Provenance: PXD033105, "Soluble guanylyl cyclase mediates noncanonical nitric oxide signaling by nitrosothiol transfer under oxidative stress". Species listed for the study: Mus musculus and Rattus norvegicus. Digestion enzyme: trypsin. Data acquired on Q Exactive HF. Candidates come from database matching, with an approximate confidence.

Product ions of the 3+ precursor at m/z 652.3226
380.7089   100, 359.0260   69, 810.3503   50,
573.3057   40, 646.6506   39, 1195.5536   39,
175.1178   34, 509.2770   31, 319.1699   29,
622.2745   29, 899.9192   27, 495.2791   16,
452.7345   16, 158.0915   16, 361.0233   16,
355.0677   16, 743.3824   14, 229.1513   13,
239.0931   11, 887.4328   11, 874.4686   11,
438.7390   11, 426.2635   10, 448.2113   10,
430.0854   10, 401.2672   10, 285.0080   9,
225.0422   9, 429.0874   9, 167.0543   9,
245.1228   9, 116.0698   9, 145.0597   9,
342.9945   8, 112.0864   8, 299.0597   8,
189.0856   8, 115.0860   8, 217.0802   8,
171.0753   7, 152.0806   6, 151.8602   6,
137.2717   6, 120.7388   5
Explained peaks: y1 (175.1178), y3 (319.1699), y4 (448.2113), y6 (622.2745), y8 (810.3503), y12 (1195.5536), b5^2 (380.7089), b7^2 (452.7345), b8^2 (509.2770), b9^2 (573.3057), y1-17 (158.0915), y2-17 (245.1228), b2-17 (426.2635), b5-17 (743.3824), b7-17 (887.4328), prec-17^3 (646.6506), int(GS) (145.0597), int(ST-18) (171.0753), int(ST) (189.0856), int(TD) (217.0802), Imm-R-17 (112.0864)
First choice: [TMT6plex]-GRTTDGSLQSTSSEGSR
Probability: 0.99
Alternative assignments: none found
Chemical formula: C73[13C]4H132N25[15N]O33; Theoretical neutral mass: 1953.9555 Da; Mass error: -4.9 ppm; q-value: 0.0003; Protein match: Fragile X messenger ribonucleoprotein 1 (Fmr1, Q80WE1); Residues: 549-565; Precursor neutral mass: 1953.946 Da